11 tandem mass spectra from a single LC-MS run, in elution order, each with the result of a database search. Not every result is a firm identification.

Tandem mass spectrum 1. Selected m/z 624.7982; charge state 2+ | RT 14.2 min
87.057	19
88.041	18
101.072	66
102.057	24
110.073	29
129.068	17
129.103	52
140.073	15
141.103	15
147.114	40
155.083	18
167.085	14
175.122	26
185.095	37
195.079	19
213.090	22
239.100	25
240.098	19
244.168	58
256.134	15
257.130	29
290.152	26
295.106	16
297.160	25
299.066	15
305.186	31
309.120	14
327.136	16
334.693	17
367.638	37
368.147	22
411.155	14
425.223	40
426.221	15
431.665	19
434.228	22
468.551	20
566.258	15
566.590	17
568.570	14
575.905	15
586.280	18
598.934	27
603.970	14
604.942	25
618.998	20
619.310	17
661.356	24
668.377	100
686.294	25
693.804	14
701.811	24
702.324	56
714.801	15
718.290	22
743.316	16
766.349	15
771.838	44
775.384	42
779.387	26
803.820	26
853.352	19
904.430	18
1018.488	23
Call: ETNENNLESAK (confidence 95%)
Modified residues: none | Formula: C49H81N15O23 | Precursor mass error: +15.1 ppm | Share of listed intensity explained: 17% | Protein match: Cytoskeleton-associated protein 4 (CKAP4, Q07065) | Location: 568-578 | Species: Homo sapiens | Cleavage: one end was not made by the enzyme
Fragment annotation: 87.057 is immonium N; 102.057 is a1; 129.103 is y1-18; 147.114 is y1; 213.090 is b2-18; 305.186 is y3; 327.136 is b3-18; 434.228 is y4; 661.356 is y6; 1018.488 is y9

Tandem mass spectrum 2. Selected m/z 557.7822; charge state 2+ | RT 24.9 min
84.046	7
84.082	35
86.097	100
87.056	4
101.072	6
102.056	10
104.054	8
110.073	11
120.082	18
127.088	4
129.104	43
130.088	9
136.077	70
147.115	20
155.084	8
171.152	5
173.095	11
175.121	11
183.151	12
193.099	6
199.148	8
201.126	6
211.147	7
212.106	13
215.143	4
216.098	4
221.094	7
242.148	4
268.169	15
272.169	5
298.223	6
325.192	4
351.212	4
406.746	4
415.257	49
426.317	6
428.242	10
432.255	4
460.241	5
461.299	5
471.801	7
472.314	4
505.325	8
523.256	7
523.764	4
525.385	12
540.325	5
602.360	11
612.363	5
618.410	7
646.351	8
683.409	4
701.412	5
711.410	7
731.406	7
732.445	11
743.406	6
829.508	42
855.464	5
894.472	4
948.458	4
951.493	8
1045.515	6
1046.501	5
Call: YGYEGIDAVK (confidence 85%); else anything else (confidence 15%)
Modified residues: none | Formula: C51H75N11O17 | Precursor mass error: +14.0 ppm | Share of listed intensity explained: 45% | Protein match: Eukaryotic translation initiation factor 2 subunit 1 (EIF2S1, P05198) | Location: 200-209 | Species: Homo sapiens | Cleavage: one end was not made by the enzyme
Fragment annotation: 84.046 is immonium E-18; 84.082 is immonium K-17; 86.097 is immonium L/I; 102.056 is immonium E; 129.104 is y1-18; 130.088 is y1-17; 136.077 is immonium Y; 147.115 is y1; 193.099 is a2; 221.094 is b2; 432.255 is y4; 602.360 is y6; 731.406 is y7; 894.472 is y8; 951.493 is y9

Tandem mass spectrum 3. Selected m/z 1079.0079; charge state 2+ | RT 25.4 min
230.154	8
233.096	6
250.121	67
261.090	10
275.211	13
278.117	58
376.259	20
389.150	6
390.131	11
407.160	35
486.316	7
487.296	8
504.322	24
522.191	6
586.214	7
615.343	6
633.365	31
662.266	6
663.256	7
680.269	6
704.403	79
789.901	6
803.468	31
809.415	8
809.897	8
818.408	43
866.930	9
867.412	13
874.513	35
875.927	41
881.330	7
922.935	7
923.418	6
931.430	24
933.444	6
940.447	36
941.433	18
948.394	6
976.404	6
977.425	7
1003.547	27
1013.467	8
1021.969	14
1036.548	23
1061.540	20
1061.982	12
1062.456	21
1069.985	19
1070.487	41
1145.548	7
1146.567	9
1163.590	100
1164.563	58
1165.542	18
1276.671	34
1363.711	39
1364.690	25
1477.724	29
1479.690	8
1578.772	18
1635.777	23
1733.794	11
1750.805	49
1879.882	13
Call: not identified

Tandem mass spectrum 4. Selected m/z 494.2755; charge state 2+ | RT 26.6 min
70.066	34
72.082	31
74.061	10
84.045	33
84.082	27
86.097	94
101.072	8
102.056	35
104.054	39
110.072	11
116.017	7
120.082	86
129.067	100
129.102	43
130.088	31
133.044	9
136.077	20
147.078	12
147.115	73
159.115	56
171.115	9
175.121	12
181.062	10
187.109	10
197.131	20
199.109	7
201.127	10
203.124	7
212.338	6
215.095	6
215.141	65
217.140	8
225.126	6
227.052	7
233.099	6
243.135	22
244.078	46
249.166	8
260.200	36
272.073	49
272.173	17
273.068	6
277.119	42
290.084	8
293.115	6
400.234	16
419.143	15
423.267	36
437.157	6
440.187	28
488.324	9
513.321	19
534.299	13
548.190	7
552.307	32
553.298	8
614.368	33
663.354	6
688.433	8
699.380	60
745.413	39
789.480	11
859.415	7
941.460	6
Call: EIMTLQPR (confidence 90%)
Modified residues: none | Formula: C42H74N12O13S | Precursor mass error: +14.7 ppm | Share of listed intensity explained: 31% | Protein match: Flotillin-2 (FLOT2, Q14254) | Location: 48-55 | Species: Homo sapiens | Cleavage: one end was not made by the enzyme
Fragment annotation: 70.066 is immonium P; 74.061 is immonium T; 84.045 is immonium E-18; 86.097 is immonium L/I; 101.072 is immonium Q; 102.056 is a1; 104.054 is immonium M; 175.121 is y1; 215.141 is a2; 225.126 is b2-18; 243.135 is b2; 272.173 is y2; 400.234 is y3; 513.321 is y4; 614.368 is y5; 745.413 is y6

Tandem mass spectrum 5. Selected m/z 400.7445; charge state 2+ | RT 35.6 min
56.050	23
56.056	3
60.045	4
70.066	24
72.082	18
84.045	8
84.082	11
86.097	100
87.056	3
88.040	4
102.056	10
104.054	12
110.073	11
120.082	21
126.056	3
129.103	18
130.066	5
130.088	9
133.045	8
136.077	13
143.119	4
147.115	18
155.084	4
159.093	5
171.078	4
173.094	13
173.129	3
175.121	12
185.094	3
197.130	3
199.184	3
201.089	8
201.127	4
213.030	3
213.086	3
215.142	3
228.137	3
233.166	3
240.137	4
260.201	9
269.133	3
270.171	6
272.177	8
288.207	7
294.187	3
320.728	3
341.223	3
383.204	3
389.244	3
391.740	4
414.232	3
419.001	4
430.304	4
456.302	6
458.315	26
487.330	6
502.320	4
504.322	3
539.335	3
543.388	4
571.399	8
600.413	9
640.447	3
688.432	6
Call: C(+57.02)PLGLLK (confidence 75%); else anything else (confidence 25%)
Fragment annotation: 70.066 is immonium P; 84.082 is immonium K-17; 86.097 is immonium L/I; 129.103 is y1-18; 130.088 is y1-17; 133.045 is a1; 147.115 is y1; 260.201 is y2; 320.728 is y6^2+; 391.740 is prec-18^2+; 430.304 is y4; 543.388 is y5; 640.447 is y6

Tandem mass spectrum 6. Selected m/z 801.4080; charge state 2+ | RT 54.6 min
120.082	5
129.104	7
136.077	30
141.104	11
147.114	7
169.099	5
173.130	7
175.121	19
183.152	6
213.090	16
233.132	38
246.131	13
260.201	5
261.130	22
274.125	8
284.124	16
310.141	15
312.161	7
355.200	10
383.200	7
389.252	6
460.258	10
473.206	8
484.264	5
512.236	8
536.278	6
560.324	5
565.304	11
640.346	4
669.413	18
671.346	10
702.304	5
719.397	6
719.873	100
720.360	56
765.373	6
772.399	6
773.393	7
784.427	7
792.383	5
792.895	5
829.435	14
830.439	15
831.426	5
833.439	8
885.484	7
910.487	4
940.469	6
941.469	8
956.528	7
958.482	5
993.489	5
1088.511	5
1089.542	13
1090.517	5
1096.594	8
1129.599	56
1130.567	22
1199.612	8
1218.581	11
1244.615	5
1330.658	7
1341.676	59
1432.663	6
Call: YPPDPAQLSEDITR (confidence 99%)
Modified residues: none | Formula: C70H108N18O25 | Precursor mass error: +17.6 ppm | Share of listed intensity explained: 58% | Protein match: Band 4.1-like protein 3 (EPB41L3, Q9Y2J2) | Location: 189-202 | Species: Homo sapiens | Cleavage: one end was not made by the enzyme
Fragment annotation: 136.077 is immonium Y; 141.104 is PA-28 internal; 169.099 is PA internal; 175.121 is y1; 213.090 is PD internal; 233.132 is a2; 261.130 is b2; 310.141 is PPD internal; 389.252 is y3; 473.206 is b4; 565.304 is y10^2+; 671.346 is y12^2+; 719.873 is y13^2+; 720.360 is y6; 792.383 is prec-18^2+; 792.895 is prec-17^2+; 833.439 is y7; 1129.599 is y10; 1244.615 is y11; 1341.676 is y12

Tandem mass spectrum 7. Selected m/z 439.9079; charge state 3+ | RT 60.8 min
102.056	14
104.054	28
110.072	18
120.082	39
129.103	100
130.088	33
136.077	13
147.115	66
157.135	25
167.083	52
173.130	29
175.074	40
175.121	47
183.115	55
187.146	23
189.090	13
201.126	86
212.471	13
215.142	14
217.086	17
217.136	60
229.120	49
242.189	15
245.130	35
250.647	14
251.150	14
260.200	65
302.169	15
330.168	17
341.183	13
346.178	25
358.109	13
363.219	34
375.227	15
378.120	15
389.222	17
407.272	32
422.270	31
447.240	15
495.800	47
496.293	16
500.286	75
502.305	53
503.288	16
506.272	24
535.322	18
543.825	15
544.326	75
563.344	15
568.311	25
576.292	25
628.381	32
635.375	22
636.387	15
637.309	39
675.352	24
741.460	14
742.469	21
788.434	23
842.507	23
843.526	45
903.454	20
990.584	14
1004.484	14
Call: DKPGGILMMDLK (confidence 99%)
Modified residues: none | Formula: C57H100N14O17S2 | Precursor mass error: +14.1 ppm | Share of listed intensity explained: 23% | Protein match: Serum paraoxonase/arylesterase 2 (PON2, Q15165) | Location: 80-91 | Species: Homo sapiens | Cleavage: one end was not made by the enzyme
Fragment annotation: 104.054 is immonium M; 129.103 is y1-18; 130.088 is y1-17; 147.115 is y1; 242.189 is y2-18; 260.200 is y2; 341.183 is b3; 375.227 is y3; 506.272 is y4; 568.311 is b6; 637.309 is y5; 903.454 is y8-17

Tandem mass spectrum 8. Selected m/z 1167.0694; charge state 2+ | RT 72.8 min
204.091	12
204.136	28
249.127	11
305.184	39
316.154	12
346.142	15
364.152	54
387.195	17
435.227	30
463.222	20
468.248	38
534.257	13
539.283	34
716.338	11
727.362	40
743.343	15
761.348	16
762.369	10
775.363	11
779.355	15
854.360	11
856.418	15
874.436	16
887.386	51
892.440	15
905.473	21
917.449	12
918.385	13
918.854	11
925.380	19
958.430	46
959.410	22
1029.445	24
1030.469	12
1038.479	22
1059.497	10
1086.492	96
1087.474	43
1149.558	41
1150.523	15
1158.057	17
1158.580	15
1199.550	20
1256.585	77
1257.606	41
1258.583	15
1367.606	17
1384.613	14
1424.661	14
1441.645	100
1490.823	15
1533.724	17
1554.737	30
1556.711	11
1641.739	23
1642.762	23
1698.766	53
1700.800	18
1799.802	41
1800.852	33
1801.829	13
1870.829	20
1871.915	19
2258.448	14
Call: FTDVATGSLGQGLGAAC(+57.02)GMAYTGK (confidence 99%)
Modified residues: carbamidomethylation on C17 | Formula: C99H157N27O34S2 | Precursor mass error: +17.8 ppm | Share of listed intensity explained: 56% | Protein match: Transketolase (TKT, P29401) | Location: 117-140 | Species: Homo sapiens | Cleavage: one end was not made by the enzyme
Fragment annotation: 204.136 is y2; 249.127 is b2; 305.184 is y3; 316.154 is TDV internal; 346.142 is b3-18; 364.152 is b3; 435.227 is a4; 463.222 is b4; 468.248 is y4; 534.257 is b5; 539.283 is y5; 761.348 is b8-18; 779.355 is b8; 874.436 is b9-18; 887.386 is y8; 892.440 is b9; 958.430 is y9; 1029.445 is y10; 1059.497 is b11-18; 1086.492 is y11; 1158.057 is prec-18^2+; 1199.550 is y12; 1256.585 is y13; 1367.606 is y14-17; 1384.613 is y14; 1441.645 is y15; 1554.737 is y16; 1698.766 is y18

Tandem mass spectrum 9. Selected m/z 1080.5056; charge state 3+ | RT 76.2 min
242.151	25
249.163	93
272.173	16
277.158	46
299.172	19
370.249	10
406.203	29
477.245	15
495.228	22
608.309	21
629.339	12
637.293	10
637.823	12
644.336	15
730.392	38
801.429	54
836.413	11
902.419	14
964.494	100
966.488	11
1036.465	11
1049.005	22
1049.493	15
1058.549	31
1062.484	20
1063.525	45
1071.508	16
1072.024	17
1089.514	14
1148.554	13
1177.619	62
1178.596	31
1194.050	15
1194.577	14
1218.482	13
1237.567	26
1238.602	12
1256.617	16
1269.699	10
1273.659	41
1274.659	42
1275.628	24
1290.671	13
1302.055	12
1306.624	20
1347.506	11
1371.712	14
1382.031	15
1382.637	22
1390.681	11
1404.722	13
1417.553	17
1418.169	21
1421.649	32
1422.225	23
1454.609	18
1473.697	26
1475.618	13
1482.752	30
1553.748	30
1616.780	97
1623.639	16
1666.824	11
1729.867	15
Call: YIEAC(+57.02)ESGSMMNHLPDNINVYATTAANPR (confidence 99%)
Modified residues: carbamidomethylation on C5 | Formula: C136H211N39O47S3 | Precursor mass error: +14.4 ppm | Share of listed intensity explained: 48% | Protein match: Legumain (LGMN, Q99538) | Location: 185-213 | Species: Homo sapiens | Cleavage: one end was not made by the enzyme
Fragment annotation: 249.163 is a2; 272.173 is y2; 277.158 is b2; 406.203 is b3; 629.339 is y6; 730.392 is y7; 801.429 is y8; 964.494 is y9; 1177.619 is y11; 1194.050 is y22^2+; 1237.567 is y23^2+; 1273.659 is y12-17; 1274.659 is y12-17 13C; 1290.671 is y12; 1404.722 is y13; 1475.618 is b27-18^2+; 1616.780 is y15; 1623.639 is b14; 1729.867 is y16

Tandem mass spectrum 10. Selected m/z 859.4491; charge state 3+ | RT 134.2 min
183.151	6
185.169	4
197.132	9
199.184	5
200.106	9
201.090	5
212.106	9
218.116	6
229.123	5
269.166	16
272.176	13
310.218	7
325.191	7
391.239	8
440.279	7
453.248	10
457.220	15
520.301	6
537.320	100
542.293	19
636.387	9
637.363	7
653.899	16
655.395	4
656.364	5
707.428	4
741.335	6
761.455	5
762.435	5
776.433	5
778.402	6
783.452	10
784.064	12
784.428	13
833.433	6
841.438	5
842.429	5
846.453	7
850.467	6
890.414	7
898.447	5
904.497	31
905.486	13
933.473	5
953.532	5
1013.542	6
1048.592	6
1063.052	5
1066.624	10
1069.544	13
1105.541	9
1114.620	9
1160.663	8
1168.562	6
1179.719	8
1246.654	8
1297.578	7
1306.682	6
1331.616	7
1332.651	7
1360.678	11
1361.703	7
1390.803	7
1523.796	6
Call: APVPTAPAAGAPLMDFGNDFVPPAPR (confidence 90%)
Modified residues: none | Formula: C118H178N30O33S | Precursor mass error: +14.0 ppm | Share of listed intensity explained: 38% | Protein match: Reticulon-4 (RTN4, Q9NQC3) | Location: 66-91 | Species: Homo sapiens | Cleavage: one end was not made by the enzyme
Fragment annotation: 200.106 is AAG internal; 269.166 is y5^2+; 272.176 is y2; 537.320 is y5; 636.387 is y6; 776.433 is b9; 783.452 is y7; 904.497 is b11; 1069.544 is y10; 1114.620 is b13; 1331.616 is y12; 1360.678 is b15

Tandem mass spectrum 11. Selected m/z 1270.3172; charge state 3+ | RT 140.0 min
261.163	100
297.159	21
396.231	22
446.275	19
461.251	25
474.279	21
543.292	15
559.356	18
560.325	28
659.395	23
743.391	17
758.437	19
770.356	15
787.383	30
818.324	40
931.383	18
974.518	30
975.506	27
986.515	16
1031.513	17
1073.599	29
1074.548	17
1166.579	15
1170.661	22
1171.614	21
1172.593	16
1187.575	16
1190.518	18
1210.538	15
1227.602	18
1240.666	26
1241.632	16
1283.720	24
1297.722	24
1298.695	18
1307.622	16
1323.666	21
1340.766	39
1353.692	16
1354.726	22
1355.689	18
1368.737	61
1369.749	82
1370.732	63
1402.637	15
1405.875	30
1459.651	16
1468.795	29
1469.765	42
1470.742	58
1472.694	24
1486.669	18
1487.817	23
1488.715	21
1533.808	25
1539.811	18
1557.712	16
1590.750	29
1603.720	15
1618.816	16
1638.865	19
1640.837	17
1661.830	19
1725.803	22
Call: LFVGGLNFNTDEQALEDHFSSFGPISEVVVVK(+43.01)DR (confidence 40%); else anything else (confidence 60%)
Fragment annotation: 261.163 is b2; 461.251 is y3; 474.279 is b5; 543.292 is y4-17; 560.325 is y4; 659.395 is y5; 758.437 is y6; 1073.599 is y9; 1283.720 is y11; 1307.622 is b12; 1340.766 is y12; 1472.694 is y26-17^2+; 1487.817 is y13; 1488.715 is b14-18

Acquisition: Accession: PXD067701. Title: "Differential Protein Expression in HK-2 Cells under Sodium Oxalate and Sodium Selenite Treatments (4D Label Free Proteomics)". The sample analysed here came from Homo sapiens. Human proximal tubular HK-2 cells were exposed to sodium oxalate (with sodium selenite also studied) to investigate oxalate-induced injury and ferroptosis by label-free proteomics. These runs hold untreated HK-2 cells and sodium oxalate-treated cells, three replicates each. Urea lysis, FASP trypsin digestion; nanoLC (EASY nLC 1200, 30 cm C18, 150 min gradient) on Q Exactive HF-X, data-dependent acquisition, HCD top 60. Recorded for this sample: strain: HK-2; material: cells. Proteins were proteolysed with trypsin. Fragmentation = HCD.